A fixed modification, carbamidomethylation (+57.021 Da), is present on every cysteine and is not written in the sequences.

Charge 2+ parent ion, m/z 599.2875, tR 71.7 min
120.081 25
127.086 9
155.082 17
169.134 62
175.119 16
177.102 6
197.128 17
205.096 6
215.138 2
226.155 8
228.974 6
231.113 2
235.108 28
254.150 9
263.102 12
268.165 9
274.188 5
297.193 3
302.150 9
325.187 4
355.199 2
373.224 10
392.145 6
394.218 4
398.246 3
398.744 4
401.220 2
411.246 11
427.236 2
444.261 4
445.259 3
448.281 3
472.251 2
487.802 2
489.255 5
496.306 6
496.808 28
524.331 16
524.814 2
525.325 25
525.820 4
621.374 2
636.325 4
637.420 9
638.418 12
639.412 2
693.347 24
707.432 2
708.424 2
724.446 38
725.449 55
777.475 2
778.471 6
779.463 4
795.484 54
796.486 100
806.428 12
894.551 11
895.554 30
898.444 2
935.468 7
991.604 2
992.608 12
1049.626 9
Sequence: DFEIGFGWAR (secure)
Molecular formula: C57H76N14O15
Bonds covered: 6 of 9
Neutral mass: 1196.560 Da
Assignments:
120.081 25 immonium F
127.086 9 ?
155.082 17 ?
169.134 62 ?
175.119 16 y1
177.102 6 ?
197.128 17 ?
205.096 6 ?
215.138 2 ?
226.155 8 ?
228.974 6 ?
231.113 2 ?
235.108 28 a2
254.150 9 ?
263.102 12 b2
268.165 9 ?
274.188 5 ?
297.193 3 ?
302.150 9 ?
325.187 4 ?
355.199 2 ?
373.224 10 ?
392.145 6 b3
394.218 4 ?
398.246 3 ?
398.744 4 ?
401.220 2 ?
411.246 11 ?
427.236 2 ?
444.261 4 ?
445.259 3 ?
448.281 3 ?
472.251 2 ?
487.802 2 ?
489.255 5 y4
496.306 6 ?
496.808 28 ?
524.331 16 ?
524.814 2 ?
525.325 25 ?
525.820 4 ?
621.374 2 ?
636.325 4 y5
637.420 9 ?
638.418 12 ?
639.412 2 ?
693.347 24 y6
707.432 2 ?
708.424 2 ?
724.446 38 ?
725.449 55 ?
777.475 2 ?
778.471 6 ?
779.463 4 ?
795.484 54 ?
796.486 100 ?
806.428 12 y7
894.551 11 ?
895.554 30 ?
898.444 2 ?
935.468 7 y8
991.604 2 ?
992.608 12 ?
1049.626 9 ?

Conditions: Experimental condition: organism: Metallosphaera javensis; material: whole cells; treatment: none (host monoculture). Enzyme used for proteolysis: trypsin. Note that the data were acquired on Orbitrap Exploris 480 with HCD fragmentation.